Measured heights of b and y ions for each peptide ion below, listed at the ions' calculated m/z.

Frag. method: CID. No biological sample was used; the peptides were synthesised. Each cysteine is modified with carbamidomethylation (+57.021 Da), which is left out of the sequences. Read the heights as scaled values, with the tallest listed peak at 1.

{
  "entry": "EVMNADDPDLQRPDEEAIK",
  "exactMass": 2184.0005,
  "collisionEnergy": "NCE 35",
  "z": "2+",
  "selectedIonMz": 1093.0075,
  "moz": [460.277, 545.239, 589.319, 599.825, 660.266, 705.865, 763.378, 775.293, 801.399, 820.892, 856.410, 913.432, 927.894, 957.500, 963.413, 978.952, 987.372, 1019.955, 1028.486, 1198.643, 1313.670, 1384.616, 1410.722, 1525.749, 1596.696, 1640.776, 1725.738, 1854.781, 1925.818],
  "rel": [0.02, 0.03, 0.11, 0.04, 0.04, 0.49, 0.12, 0.16, 0.07, 0.01, 0.02, 0.04, 0.01, 0.06, 0.05, 0.07, 0.04, 0.04, 0.10, 0.25, 0.01, 0.07, 1.00, 0.13, 0.10, 0.02, 0.03, 0.02, 0.02],
  "label": ["y4", "b5", "y5", "y10^2", "b6", "y12^2", "y13^2", "b7", "y7", "y14^2", "y15^2", "y16^2", "b16^2", "y8", "b17^2", "y17^2", "b9", "b18^2", "y18^2", "y10", "y11", "b12", "y12", "y13", "b14", "y14", "b15", "b16", "b17"]
}

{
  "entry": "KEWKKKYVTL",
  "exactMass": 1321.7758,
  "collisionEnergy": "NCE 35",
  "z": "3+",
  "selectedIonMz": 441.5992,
  "moz": [132.102, 222.616, 233.150, 258.145, 350.711, 376.239, 414.758, 496.290, 533.326, 545.824, 572.319, 596.348, 597.848, 623.376, 751.471],
  "rel": [0.09, 0.01, 0.11, 0.01, 0.02, 0.10, 0.15, 0.02, 0.31, 0.19, 0.04, 1.00, 0.45, 0.05, 0.03],
  "label": ["y1", "b3^2", "y2", "b2", "b5^2", "y6^2", "b6^2", "b7^2", "y8^2", "b8^2", "b4", "b9^2", "y9^2", "y5", "y6"]
}

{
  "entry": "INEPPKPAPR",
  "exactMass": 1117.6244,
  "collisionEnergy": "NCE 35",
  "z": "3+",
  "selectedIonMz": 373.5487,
  "moz": [220.634, 228.134, 272.172, 333.208, 340.192, 357.177, 381.735, 440.262, 446.256, 503.277, 551.282],
  "rel": [0.07, 0.10, 0.02, 0.04, 0.05, 0.04, 0.33, 0.13, 0.37, 1.00, 0.02],
  "label": ["y4^2", "b2", "y2", "y6^2", "b6^2", "b3", "y7^2", "y4", "y8^2", "y9^2", "b5"]
}

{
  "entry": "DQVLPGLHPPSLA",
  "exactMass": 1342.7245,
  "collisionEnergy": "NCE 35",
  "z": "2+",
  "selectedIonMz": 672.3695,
  "moz": [244.093, 343.161, 444.751, 456.245, 484.277, 550.827, 571.304, 614.856, 621.336, 627.846, 723.404, 791.441, 860.462, 888.494, 1001.578, 1100.646],
  "rel": [0.17, 0.35, 0.02, 0.24, 0.04, 0.01, 0.02, 0.01, 0.06, 0.12, 0.05, 0.02, 0.03, 1.00, 0.18, 0.07],
  "label": ["b2", "b3", "y9^2", "b4", "y5", "y11^2", "b11^2", "y12^2", "y6", "b12^2", "b7", "y8", "b8", "y9", "y10", "y11"]
}

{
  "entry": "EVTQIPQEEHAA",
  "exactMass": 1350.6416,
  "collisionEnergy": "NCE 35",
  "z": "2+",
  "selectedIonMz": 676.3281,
  "moz": [229.118, 298.151, 427.194, 458.225, 556.236, 562.273, 571.309, 596.286, 631.804, 781.348, 894.432, 1022.490, 1123.538],
  "rel": [0.01, 0.02, 0.02, 0.05, 0.02, 0.16, 0.33, 0.01, 0.02, 1.00, 0.12, 0.02, 0.03],
  "label": ["b2", "y3", "y4", "b4", "y5", "y10^2", "b5", "b10^2", "b11^2", "y7", "y8", "y9", "y10"]
}

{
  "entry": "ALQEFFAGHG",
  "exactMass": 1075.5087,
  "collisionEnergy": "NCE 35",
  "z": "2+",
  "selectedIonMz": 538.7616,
  "moz": [185.128, 213.098, 270.120, 313.187, 318.150, 341.157, 442.230, 446.701, 488.225, 501.246, 503.243, 589.298, 635.294, 736.366, 764.336, 807.404, 864.425, 892.395],
  "rel": [0.08, 0.03, 0.13, 0.10, 0.02, 0.22, 0.22, 1.00, 0.42, 0.50, 0.06, 0.17, 0.38, 0.14, 0.49, 0.12, 0.02, 0.31],
  "label": ["b2", "y2", "y3", "b3", "y6^2", "y4", "b4", "y8^2", "y5", "b9^2", "y9^2", "b5", "y6", "b6", "y7", "b7", "b8", "y8"]
}

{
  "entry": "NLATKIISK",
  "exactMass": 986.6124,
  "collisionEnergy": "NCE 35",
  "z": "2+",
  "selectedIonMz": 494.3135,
  "moz": [147.113, 228.134, 234.145, 299.171, 345.231, 347.229, 380.750, 400.219, 437.292, 460.313, 528.314, 588.408, 641.398, 689.456, 754.482, 760.493, 841.514],
  "rel": [0.01, 0.25, 0.10, 0.13, 0.01, 0.05, 0.19, 0.04, 0.21, 0.10, 0.02, 0.11, 0.04, 0.43, 0.08, 1.00, 0.04],
  "label": ["y1", "b2", "y2", "b3", "y6^2", "y3", "y7^2", "b4", "y8^2", "y4", "b5", "y5", "b6", "y6", "b7", "y7", "b8"]
}